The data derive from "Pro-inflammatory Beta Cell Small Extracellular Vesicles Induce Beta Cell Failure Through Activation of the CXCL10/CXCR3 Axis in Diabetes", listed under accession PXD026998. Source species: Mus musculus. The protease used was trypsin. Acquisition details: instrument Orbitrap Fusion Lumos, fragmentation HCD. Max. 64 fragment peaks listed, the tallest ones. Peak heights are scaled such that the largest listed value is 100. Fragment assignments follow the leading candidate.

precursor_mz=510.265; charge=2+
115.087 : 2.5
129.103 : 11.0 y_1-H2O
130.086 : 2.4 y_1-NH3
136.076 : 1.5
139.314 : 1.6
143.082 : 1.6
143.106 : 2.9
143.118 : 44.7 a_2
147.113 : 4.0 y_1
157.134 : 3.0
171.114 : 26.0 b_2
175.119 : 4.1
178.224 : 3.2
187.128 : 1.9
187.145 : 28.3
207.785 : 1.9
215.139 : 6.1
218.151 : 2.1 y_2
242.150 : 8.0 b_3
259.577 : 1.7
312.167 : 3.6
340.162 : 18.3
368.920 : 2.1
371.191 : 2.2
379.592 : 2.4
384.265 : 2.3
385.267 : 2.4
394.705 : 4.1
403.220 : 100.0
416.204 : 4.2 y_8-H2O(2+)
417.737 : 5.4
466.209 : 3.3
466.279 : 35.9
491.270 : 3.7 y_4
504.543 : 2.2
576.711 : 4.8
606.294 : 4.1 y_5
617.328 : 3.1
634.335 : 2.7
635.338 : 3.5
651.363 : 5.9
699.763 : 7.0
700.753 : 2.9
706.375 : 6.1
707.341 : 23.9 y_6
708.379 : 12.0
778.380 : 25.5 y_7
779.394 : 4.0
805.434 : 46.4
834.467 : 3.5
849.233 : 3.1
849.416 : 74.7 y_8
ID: AVAATDC[+57.0215]IAK
ID confidence: 99%
Close rivals: none
Formula: C42H74N12O15S; Backbone bonds with an ion: 7 of 9; Source protein: Alpha-2-HS-glycoprotein (AHSG, P12763); Residues: 202-211; Organism: Bos taurus; Termini: one end was not made by the enzyme; Residues whose order the peaks leave open: A1-V2, C7-I8